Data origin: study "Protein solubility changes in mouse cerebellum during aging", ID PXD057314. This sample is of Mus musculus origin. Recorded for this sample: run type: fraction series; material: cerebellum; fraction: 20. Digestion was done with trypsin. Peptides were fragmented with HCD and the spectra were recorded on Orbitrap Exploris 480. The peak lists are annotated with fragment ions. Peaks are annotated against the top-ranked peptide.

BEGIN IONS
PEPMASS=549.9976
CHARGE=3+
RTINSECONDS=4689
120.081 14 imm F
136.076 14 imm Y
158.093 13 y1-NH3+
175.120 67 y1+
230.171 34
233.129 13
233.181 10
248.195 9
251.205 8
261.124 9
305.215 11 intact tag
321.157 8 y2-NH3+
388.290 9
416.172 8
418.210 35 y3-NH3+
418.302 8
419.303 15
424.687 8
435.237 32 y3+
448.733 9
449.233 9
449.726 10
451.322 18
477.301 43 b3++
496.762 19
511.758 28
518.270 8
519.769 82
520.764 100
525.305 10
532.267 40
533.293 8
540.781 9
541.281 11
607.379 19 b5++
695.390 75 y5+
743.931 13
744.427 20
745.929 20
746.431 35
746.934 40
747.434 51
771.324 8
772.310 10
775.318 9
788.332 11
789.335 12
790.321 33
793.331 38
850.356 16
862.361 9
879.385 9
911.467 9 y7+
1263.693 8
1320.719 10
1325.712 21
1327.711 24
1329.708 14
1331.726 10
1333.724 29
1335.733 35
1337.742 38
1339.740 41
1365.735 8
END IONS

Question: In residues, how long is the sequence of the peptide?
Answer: Its length is 8 residues.

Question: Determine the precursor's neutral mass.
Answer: The value is 1646.971 Da, the product of (m/z − 1.00728) and 3.

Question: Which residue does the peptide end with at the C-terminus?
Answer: R = arginine.

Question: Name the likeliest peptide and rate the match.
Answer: (+304.21)-K(+304.21)TDFIPYR (probable)

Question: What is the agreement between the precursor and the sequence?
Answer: With a calculated m/z of 549.9953, the error comes to +4.2 ppm.